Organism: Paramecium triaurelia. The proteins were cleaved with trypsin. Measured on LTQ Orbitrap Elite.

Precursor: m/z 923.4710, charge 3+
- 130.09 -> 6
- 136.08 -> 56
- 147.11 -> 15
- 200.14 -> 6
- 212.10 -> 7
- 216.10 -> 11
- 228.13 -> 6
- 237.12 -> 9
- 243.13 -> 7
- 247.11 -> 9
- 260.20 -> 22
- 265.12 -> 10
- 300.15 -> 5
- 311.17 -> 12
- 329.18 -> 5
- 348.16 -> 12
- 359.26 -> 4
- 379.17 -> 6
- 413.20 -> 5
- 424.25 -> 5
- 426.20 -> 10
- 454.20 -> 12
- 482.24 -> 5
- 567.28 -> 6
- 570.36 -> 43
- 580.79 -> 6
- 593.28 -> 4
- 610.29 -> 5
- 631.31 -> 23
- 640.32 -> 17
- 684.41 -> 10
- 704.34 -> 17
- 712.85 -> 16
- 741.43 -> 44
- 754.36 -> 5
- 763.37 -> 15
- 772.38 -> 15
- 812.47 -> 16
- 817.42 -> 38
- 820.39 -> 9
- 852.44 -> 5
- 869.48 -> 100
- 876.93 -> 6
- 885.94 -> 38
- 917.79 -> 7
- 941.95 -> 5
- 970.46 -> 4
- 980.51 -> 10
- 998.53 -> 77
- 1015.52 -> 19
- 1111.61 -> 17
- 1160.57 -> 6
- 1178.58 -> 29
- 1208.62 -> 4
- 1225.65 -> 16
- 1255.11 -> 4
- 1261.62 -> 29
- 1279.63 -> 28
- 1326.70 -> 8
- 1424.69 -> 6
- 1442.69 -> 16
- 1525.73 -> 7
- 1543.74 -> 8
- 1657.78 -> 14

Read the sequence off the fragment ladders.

Precursor record: m/z 923.4710 | charge 3+ | neutral mass 2767.391 Da.

y series, C-terminal residue first, counted from water plus a proton (19.018):
y1 147.11: +128.09 = K
y2 260.20: +113.09 = L/I
y3 359.26: +99.06 = V
y5 570.36: +211.10 = a mass that would fit N + P
y6 684.41: +114.05 = N
y7 741.43: +57.02 = G
y8 812.47: +71.04 = A
y9 869.48: +57.01 = G
y10 998.53: +129.05 = E
y11 1111.61: +113.08 = L/I
y12 1225.65: +114.04 = N
y13 1326.70: +101.05 = T
Delta mass, final y ion to intact peptide (MH+): 1441.70 = a stretch that the mass alone does not identify

Reading the b ions from the N-terminus, with a proton (1.007) as the start:
b? 454.20: +453.19 = a stretch that the mass alone does not identify
b? 567.28: +113.08 = L/I
b? 704.34: +137.06 = H
b? 817.42: +113.08 = L/I
b? 1015.52: +198.10 = a mass that would fit P + T
b? 1178.58: +163.06 = Y
b? 1279.63: +101.05 = T
b? 1442.69: +163.06 = Y
b? 1543.74: +101.05 = T
b? 1657.78: +114.04 = N

Reading, N- to C-terminus: [453.19 Da]LHL[198.10 Da]YTYTNLEGAGN[211.10 Da]VLK (unresolved stretches are given as masses). Read L as L or I.

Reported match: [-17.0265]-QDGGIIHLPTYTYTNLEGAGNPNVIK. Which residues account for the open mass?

453.19 = [-17.0265]-QDGGI (calculated 453.186)
198.10 = PT (calculated 198.100)
211.10 = PN (calculated 211.096)
Peptide mass: 2767.382 Da (calculated).

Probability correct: 0.99
Identified fragments: y1 at 147.11; y2 at 260.20; y3 at 359.26; y5 at 570.36; y6 at 684.41; y7 at 741.43; y8 at 812.47; y9 at 869.48; y10 at 998.53; y11 at 1111.61; y12 at 1225.65; y13 at 1326.70; b5 at 454.20; b6 at 567.28; b7 at 704.34; b8 at 817.42; b10 at 1015.52; b11 at 1178.58; b12 at 1279.63; b12²⁺ at 640.32; b13 at 1442.69; b14 at 1543.74; b14²⁺ at 772.38; b15 at 1657.78; b16²⁺ at 885.94; b24²⁺ at 1255.11; y1-NH3 at 130.09; y10-H2O at 980.51; y12-NH3 at 1208.62; b11-H2O at 1160.57; b11-H2O²⁺ at 580.79; b12-H2O at 1261.62; b12-H2O²⁺ at 631.31; b13-H2O at 1424.69; b13-H2O²⁺ at 712.85; b14-H2O at 1525.73; b14-H2O²⁺ at 763.37; b15-H2O²⁺ at 820.39; b16-H2O²⁺ at 876.93; b17-NH3²⁺ at 941.95; b18-NH3²⁺ at 970.46; a5 at 426.20; parent-NH3³⁺ at 917.79; int NL-CO at 200.14; int NP at 212.10; int TN at 216.10; int NL at 228.13; int TY-CO at 237.12; int TY-H2O at 247.11; int TY at 265.12; int PNV at 311.17; int TNL at 329.18; imm. Y at 136.08